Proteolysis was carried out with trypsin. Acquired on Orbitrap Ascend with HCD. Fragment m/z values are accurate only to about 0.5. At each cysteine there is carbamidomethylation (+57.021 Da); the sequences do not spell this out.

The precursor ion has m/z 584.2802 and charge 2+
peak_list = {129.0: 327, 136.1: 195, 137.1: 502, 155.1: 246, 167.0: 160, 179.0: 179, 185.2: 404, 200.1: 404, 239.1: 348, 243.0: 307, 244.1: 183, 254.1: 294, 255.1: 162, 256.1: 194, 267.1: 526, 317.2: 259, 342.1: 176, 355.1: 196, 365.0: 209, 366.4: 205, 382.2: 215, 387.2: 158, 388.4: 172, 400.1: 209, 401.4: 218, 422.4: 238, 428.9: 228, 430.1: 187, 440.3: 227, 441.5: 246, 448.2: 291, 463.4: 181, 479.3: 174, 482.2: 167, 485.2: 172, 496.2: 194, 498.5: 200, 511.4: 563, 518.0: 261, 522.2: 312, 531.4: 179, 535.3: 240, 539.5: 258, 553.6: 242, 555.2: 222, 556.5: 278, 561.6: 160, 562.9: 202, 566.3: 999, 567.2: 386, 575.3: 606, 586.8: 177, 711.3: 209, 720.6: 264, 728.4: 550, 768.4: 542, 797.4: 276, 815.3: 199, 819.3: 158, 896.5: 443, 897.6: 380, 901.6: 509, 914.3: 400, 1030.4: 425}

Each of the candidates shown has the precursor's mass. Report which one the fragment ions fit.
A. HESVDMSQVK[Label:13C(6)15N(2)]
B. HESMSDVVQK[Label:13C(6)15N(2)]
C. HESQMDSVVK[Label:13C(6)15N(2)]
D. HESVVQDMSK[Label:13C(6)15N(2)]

The answer is C.

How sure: 0.99
Peak assignments: 137.1: y1-H2O; 155.1: y1; 239.1: a2; 254.1: y2; 267.1: b2; 440.3: y4; 482.2: b4; 555.2: y5; 575.3: prec-H2O^2; 711.3: b6-NH3; 728.4: b6; 797.4: y7-NH3 or b7-H2O; 815.3: b7; 901.6: y8; 914.3: b8; 1030.4: y9